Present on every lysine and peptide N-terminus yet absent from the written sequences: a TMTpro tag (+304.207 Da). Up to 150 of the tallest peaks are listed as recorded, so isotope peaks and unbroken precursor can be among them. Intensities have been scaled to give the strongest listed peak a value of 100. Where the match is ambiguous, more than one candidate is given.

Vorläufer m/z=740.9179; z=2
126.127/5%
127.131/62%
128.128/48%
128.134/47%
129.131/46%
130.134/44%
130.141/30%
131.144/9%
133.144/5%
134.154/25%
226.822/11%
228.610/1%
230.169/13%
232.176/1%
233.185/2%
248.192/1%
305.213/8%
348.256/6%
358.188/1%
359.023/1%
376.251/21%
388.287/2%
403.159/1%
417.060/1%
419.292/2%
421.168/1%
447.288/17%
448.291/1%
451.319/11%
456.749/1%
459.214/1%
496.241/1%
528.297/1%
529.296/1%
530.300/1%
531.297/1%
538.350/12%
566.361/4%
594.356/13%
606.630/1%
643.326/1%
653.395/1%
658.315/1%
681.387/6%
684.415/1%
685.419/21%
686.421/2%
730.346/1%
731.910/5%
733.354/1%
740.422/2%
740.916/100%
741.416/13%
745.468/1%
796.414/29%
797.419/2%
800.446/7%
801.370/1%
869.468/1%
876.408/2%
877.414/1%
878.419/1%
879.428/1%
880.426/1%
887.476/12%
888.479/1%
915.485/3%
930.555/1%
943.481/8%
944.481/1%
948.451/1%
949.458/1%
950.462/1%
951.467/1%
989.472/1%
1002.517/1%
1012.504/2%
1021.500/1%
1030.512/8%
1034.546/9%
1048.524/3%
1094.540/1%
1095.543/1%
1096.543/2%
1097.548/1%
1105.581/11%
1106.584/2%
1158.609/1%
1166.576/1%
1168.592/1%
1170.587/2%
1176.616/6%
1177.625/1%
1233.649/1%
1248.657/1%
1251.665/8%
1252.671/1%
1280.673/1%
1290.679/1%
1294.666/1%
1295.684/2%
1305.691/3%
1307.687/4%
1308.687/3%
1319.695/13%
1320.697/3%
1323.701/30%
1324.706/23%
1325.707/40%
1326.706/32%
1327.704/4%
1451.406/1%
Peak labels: 451.319 = y1 +K; 538.350 = y2 +S; 685.419 = y3 +F; 800.446 = y4 +D; 887.476 = y5 +S; 1034.546 = y6 +F; 1105.581 = y7 +A; 376.251 = b1 +A; 447.288 = b2 +A; 594.356 = b3 +F; 681.387 = b4 +S; 796.414 = b5 +D; 943.481 = b6 +F; 1030.512 = b7 +S; 869.468 = y5-H2O; 1012.504 = b7-H2O; 348.256 = a1; 419.292 = a2; 566.361 = a3; 653.395 = a4; 915.485 = a6; 1002.517 = a7; 731.910 = p-H2O^2; 740.916 = p^2; 421.168 = internal AFSD; 305.213 = tag ion; 126.127 = reporter ion; 127.131 = reporter ion; 128.128 = reporter ion; 128.134 = reporter ion; 129.131 = reporter ion; 130.134 = reporter ion; 130.141 = reporter ion; 131.144 = reporter ion; 133.144 = reporter ion; 134.154 = reporter ion; 448.291 = b2 iso1; 686.421 = y3 iso1; 741.416 = p^2 iso1; 797.419 = b5 iso1; 888.479 = y5 iso1; 944.481 = b6 iso1; 1106.584 = y7 iso1
Plausible peptides:
1. AAFSDFSK, very strong
Modifications: only the fixed ones
Molecular formula: C56[13C]14H107N11[15N]4O19
Theoretical neutral mass: 1479.8219 Da
Precursor mass error: -0.4 ppm
Share of listed intensity explained: 73%
Cleavages seen: 7 of 7
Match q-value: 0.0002
Measured neutral mass: 1479.821 Da
Residues the ladder does not order: none

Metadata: The proteins had been digested by trypsin. Instrument used: Orbitrap Fusion Lumos.